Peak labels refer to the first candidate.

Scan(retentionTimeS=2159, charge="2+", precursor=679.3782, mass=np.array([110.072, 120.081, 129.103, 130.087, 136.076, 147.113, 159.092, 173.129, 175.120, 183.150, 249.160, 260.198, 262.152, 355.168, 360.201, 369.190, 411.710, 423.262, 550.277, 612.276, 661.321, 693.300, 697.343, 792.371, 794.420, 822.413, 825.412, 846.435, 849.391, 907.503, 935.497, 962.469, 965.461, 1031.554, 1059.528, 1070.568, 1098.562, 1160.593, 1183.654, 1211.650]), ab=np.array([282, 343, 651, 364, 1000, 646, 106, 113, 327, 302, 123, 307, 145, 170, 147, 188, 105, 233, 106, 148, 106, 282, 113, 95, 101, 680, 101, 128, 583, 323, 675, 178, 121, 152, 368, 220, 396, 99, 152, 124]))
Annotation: Imm-Y = 136.076, b8 = 822.413, b9 = 935.497, y1-H2O = 129.103, y1 = 147.113, b10 = 1098.562, y1-NH3 = 130.087, a9 = 907.503, y2 = 260.198, y3 = 423.262, a10 = 1070.568, b3 = 369.190, b7^2+ = 355.168, a11 = 1183.654, b6 = 612.276, b11 = 1211.650, b8^2+ = 411.710, a8 = 794.420
Leading candidate: RPDGEGPLIYLK
Assignment confidence: 0.99
PTMs: none
Formula: C62H100N16O18
Calculated monoisotopic mass: 1356.7402 Da
Mass error: +1.2 ppm
Intensity explained: 60%
Cleavages seen: 7 of 11
Measured neutral mass: 1356.742 Da

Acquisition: The enzyme used for digestion was trypsin. Tandem mass spectra were obtained by HCD.